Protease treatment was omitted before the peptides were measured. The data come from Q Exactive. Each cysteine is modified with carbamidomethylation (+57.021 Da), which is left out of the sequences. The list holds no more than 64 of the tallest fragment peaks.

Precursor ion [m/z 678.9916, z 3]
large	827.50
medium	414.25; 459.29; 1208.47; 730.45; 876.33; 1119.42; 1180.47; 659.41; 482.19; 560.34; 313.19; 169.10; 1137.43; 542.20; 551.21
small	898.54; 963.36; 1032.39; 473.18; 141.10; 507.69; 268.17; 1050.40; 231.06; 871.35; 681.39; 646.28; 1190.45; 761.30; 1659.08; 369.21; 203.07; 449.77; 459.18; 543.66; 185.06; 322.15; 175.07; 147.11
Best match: DDSGRETDSSSAPAVTPSKK - very high, 99%
Theoretical neutral mass: 2033.9502 Da
Precursor error: +1.4 ppm
Intensity explained: 89%
Species: Mus musculus
Neutral mass: 2033.953 Da
Residues the ladder does not order: S3-T7, P17-K19
Assigned peaks: 147.11 y1, 459.29 y4, 560.34 y5, 659.41 y6, 730.45 y7, 827.50 y8, 414.25 y8²⁺, 898.54 y9, 449.77 y9²⁺, 231.06 b2, 761.30 b7, 876.33 b8, 963.36 b9, 482.19 b9²⁺, 1050.40 b10, 1137.43 b11, 1208.47 b12, 473.18 b9-H2O²⁺, 1032.39 b10-H2O, 1119.42 b11-H2O, 1190.45 b12-H2O, 203.07 a2, 1180.47 a12, 141.10 internal-AP-CO, 169.10 internal-AP, 175.07 internal-SS, 268.17 internal-PAV, 313.19 internal-PSK, 369.21 internal-PAVT